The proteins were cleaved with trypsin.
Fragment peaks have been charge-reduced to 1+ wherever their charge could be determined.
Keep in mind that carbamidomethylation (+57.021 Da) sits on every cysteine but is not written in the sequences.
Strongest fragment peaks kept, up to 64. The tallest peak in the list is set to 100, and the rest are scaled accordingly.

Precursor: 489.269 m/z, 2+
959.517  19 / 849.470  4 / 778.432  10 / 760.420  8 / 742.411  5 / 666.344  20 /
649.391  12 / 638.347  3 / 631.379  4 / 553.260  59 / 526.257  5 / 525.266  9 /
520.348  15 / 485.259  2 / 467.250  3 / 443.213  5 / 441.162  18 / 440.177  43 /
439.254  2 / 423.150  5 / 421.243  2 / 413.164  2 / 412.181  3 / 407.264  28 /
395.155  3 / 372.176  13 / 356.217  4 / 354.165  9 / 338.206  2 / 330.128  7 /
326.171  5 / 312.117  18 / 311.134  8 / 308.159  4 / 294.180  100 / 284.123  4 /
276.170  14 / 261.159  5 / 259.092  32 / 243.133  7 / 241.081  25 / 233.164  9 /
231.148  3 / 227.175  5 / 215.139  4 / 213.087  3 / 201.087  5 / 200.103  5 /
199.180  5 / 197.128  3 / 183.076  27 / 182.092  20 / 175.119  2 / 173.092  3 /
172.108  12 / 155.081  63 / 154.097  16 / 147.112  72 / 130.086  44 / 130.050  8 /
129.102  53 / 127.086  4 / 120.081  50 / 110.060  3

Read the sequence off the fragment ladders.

Taking the precursor at m/z 489.269 with its charge of 2+, we get a neutral mass of 976.523 Da.

y ladder, read from the C-terminal end, beginning with water plus a proton (19.018):
y1 147.112: +128.094 = K
y2 294.180: +147.068 = F
y3 407.264: +113.084 = L/I
y4 520.348: +113.084 = L/I
y5 649.391: +129.043 = E
y6 778.432: +129.041 = E
y7 849.470: +71.038 = A
From the final y ion to the whole peptide (MH+): 128.06 = Q

The peptide QAEEIIFK is the match, with a theoretical mass of 976.523 Da. The masses do not tell L from I, so that choice is not read from the ladders.

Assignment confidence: 0.99
Fragment assignments: 120.08: immonium F, 129.10: y1-18, 130.09: y1-17, 147.11: y1, 172.11: a2, 173.09: internal AE-28, 182.09: b2-18, 183.08: b2-17, 199.18: internal II-28, 200.10: b2, 201.09: internal AE, 215.14: internal EI-28, 227.18: internal II, 233.16: internal IF-28, 241.08: internal EE-18, 243.13: internal EI, 259.09: internal EE, 261.16: internal IF, 276.17: y2-18, 294.18: y2, 311.13: b3-18, 312.12: b3-17, 330.13: internal AEE, 338.21: internal EII-18, 354.17: internal EEI-18, 356.22: internal EII, 372.18: internal EEI, 407.26: y3, 440.18: b4-18, 441.16: b4-17, 443.21: internal AEEI, 485.26: internal EEII, 520.35: y4, 553.26: b5-18, 631.38: y5-18, 649.39: y5, 666.34: b6-18, 760.42: y6-18, 778.43: y6, 849.47: y7